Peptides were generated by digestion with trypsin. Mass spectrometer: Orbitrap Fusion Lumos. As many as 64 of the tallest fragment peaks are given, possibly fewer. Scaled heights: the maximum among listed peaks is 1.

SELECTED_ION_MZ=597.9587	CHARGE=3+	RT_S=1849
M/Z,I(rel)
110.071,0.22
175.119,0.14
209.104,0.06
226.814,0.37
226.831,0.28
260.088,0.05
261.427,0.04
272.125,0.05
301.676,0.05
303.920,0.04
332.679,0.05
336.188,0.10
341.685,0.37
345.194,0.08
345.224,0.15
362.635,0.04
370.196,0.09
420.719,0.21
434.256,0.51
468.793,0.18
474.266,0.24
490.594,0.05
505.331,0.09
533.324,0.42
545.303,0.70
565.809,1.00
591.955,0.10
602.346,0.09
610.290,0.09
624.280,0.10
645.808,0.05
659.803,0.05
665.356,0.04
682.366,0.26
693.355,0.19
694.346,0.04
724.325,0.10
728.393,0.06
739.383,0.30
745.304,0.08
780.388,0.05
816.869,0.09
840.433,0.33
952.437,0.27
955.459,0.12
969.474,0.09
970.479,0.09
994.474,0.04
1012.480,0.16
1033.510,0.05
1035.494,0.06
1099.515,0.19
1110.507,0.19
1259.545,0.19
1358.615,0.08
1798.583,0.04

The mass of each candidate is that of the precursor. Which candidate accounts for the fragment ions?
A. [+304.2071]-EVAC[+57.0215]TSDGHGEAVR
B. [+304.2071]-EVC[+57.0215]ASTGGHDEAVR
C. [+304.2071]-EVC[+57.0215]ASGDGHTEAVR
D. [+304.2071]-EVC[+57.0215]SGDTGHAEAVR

Pick D, [+304.2071]-EVC[+57.0215]SGDTGHAEAVR. Series b and y, matched ions: 9 for A, 11 for B, 11 for C and 24 for D.

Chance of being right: 0.99
Peak annotations:
  110.071 imm H
  175.119 y1
  209.104 internal-HA
  260.088 internal-SGD
  272.125 internal-AEA
  332.679 y6-H2O 2+
  341.685 y6 2+
  345.224 y3
  370.196 y7 2+
  420.719 y8 2+
  434.256 b1
  474.266 y4
  505.331 a2
  533.324 b2
  545.303 y5
  591.955 precursor-H2O 3+
  624.280 b9 2+
  659.803 b10 2+
  665.356 a3
  682.366 y6
  693.355 b3
  724.325 b11 2+
  739.383 y7
  780.388 b4
  840.433 y8
  952.437 b6
  955.459 y9
  994.474 y10-H2O
  1012.480 y10
  1099.515 y11
  1110.507 b8
  1259.545 y12
  1358.615 y13